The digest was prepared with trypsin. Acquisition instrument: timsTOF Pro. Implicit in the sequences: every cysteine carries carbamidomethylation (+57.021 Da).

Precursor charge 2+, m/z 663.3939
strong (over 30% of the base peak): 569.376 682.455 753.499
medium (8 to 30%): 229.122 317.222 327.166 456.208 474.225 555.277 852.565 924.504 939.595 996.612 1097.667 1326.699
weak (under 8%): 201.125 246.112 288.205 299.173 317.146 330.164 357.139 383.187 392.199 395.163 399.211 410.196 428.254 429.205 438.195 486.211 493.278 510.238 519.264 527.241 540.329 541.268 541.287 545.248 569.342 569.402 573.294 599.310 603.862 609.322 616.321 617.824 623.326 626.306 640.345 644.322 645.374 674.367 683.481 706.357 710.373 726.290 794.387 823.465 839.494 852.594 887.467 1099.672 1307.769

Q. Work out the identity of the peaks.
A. 288.205 [y_2], 569.376 [y_5], 682.455 [y_6], 753.499 [y_7], 852.565 [y_8], 939.595 [y_9], 996.612 [y_10], 1097.667 [y_11], 229.122 [b_2], 330.164 [b_3], 474.225 [b_5], 573.294 [b_6], 644.322 [b_7], 540.329 [y_11-18^2], 456.208 [b_5-18], 555.277 [b_6-18], 626.306 [b_7-18], 201.125 [a_2]

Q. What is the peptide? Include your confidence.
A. {"VETGSVALPAIIR": 0.99}

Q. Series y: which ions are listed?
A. y2, y5, y6, y7, y8, y9, y10 and y11.

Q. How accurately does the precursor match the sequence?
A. Referenced to the computed m/z of 663.3930, the error is +1.4 ppm.